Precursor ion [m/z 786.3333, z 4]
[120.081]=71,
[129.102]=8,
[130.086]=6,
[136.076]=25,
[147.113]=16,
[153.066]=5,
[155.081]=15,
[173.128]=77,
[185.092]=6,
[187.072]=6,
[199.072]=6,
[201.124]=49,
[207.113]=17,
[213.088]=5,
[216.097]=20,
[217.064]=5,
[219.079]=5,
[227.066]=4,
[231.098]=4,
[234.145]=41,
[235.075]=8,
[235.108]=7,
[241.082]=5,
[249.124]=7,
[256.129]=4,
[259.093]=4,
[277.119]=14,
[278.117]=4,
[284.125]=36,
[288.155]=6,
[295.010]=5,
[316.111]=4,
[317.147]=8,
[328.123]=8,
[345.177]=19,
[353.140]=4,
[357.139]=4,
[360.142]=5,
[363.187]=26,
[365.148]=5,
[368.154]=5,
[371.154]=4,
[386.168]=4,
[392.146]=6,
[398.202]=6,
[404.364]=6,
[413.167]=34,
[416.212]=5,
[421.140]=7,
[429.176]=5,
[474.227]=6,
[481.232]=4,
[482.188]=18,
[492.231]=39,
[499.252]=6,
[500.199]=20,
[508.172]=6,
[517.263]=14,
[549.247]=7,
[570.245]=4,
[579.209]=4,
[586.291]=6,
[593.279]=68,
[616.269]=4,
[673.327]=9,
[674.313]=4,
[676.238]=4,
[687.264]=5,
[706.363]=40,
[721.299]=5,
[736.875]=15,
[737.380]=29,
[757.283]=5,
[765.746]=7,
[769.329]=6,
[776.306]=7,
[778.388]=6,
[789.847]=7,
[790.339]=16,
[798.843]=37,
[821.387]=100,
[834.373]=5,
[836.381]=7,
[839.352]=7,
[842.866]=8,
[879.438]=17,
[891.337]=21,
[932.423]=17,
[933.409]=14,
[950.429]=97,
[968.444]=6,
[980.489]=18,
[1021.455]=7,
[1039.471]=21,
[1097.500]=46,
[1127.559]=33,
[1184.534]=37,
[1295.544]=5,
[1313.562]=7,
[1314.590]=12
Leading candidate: SLSQTSSYNASM[Oxidation]ADSPGEESFEDLTEESK (near certain)
Modifications: oxidation on M12
Share of listed intensity explained: 78%
Bond coverage: 18 of 28
Precursor neutral mass: 3141.304 Da
Marked peaks: 120.08 = immonium F | 129.10 = y1-H2O | 130.09 = y1-NH3 | 136.08 = immonium Y | 147.11 = y1 | 155.08 = internal PG | 173.13 = a2 | 185.09 = internal SP | 187.07 = internal AD | 201.12 = b2 | 207.11 = internal SF-CO | 213.09 = internal TE-H2O | 216.10 = internal SQ | 217.06 = internal SM[Oxidation]-H2O | 219.08 = internal M[Oxidation]A | 231.10 = internal TE | 234.15 = y2 | 235.08 = internal SM[Oxidation] | 235.11 = internal SF | 241.08 = internal EE-H2O | 249.12 = internal FE-CO | 259.09 = internal EE | 277.12 = internal FE | 284.13 = internal PGE | 288.16 = b3 | 317.15 = internal SQT | 345.18 = y3-H2O | 357.14 = internal DSPG | 360.14 = internal TEE | 363.19 = y3 | 365.15 = internal SYN | 371.15 = internal ADSP | 392.15 = internal FED | 398.20 = b4-H2O | 413.17 = internal PGEE | 416.21 = b4 | 421.14 = internal SM[Oxidation]AD | 492.23 = y4 | 499.25 = b5-H2O | 500.20 = internal PGEES | 517.26 = b5 | 549.25 = y9(2+) | 586.29 = b6-H2O | 593.28 = y5 | 706.36 = y6 | 789.85 = y14-H2O(2+) | 790.34 = y14-NH3(2+) | 798.84 = y14(2+) | 821.39 = y7 | 836.38 = b8-H2O | 932.42 = y8-H2O | 933.41 = y8-NH3 | 950.43 = y8 | 968.44 = b9 | 1021.46 = b10-H2O | 1039.47 = b10 | 1097.50 = y9 | 1184.53 = y10 | 1313.56 = y11

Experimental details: Origin (species): Homo sapiens. Proteolysis was carried out with trypsin. Fragmented by HCD.